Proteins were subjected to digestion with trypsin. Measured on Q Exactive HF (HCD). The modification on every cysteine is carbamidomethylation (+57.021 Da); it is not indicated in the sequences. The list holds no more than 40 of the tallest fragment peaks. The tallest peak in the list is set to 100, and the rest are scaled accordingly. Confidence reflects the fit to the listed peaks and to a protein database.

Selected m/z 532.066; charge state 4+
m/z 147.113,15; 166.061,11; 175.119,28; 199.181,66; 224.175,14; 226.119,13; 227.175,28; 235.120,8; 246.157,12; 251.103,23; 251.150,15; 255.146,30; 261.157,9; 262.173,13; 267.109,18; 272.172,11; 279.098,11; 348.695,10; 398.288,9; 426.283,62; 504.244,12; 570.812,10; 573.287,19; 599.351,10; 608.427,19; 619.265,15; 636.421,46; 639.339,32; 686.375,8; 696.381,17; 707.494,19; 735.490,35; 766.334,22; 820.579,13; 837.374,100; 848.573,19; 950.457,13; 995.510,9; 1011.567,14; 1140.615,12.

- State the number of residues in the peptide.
  20 amino acid residues.

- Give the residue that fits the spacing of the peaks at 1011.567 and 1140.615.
  The gap equals 129.048 and corresponds to glutamate (E), which has a residue mass of 129.043.

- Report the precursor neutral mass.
  2124.235 Da, found by subtracting 1.00728 from the m/z and multiplying the difference by 4.

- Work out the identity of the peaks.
  y1 147.113; y2 261.157; y6 599.351; y10 1011.567; y11 1140.615; y11 2+ 570.812; y12 2+ 639.339; b4 426.283; b5 2+ 262.173; b6 636.421; b7 735.490; b8 848.573; a4 398.288; a6 608.427; a7 707.494; a8 820.579

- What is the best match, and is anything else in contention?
  #1 RLGVPIVIHEANARPGLANK: secure
Likely interfering peptide: IIAFDEEAR [z=2] - y1 175.119; b2 227.175; y2 246.157; y4 504.244; y6 766.334; y7 837.374; y8 950.457